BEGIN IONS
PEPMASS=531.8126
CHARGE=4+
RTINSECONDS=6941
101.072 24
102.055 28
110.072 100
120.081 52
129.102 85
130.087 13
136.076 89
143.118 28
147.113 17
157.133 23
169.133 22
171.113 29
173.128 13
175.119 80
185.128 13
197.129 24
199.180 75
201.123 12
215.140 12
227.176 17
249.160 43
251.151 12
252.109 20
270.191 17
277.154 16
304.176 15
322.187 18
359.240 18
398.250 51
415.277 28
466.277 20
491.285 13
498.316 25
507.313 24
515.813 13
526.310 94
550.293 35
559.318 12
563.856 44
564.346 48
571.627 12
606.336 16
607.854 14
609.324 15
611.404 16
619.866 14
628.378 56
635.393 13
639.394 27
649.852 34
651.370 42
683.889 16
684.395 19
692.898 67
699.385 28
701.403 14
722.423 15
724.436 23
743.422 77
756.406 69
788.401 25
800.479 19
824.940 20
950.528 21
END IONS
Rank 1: RIQQLTEEIGRLKAEIAR
How sure: near certain, 99%
Also possible: nothing close
PTMs: none
Molecular formula: C91H162N30O28
Theoretical neutral mass: 2123.2175 Da
Bond coverage: 11 of 17
Source protein: Nucleoprotein TPR (TPR, P12270)
Protein's organism: Homo sapiens
Order not shown by the fragments: R1-I2, G10-K13, A14-E15, I16-A17
Annotated peaks:
ion	m/z
immonium Q	101.072
immonium E	102.055
y1	175.119
b2	270.191
y3	359.240
b3	398.250
a4	498.316
y9²⁺	507.313
b4	526.310
y5	559.318
y10²⁺	563.856
y11-NH3²⁺	619.866
y11²⁺	628.378
b5	639.394
y12-H2O²⁺	683.889
y12-H2O²⁺ isotope	684.395
y12²⁺	692.898
y13²⁺	743.422

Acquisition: The sample is from Homo sapiens. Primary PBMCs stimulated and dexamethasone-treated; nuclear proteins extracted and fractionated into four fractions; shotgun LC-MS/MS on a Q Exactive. Experimental condition: material: peripheral blood mononuclear cells; treatment: inflammatory stimulation plus dexamethasone; extract: nuclear proteins; method: Q Exactive LC-MS/MS. Proteins were proteolysed with trypsin. The spectra were recorded with HCD fragmentation.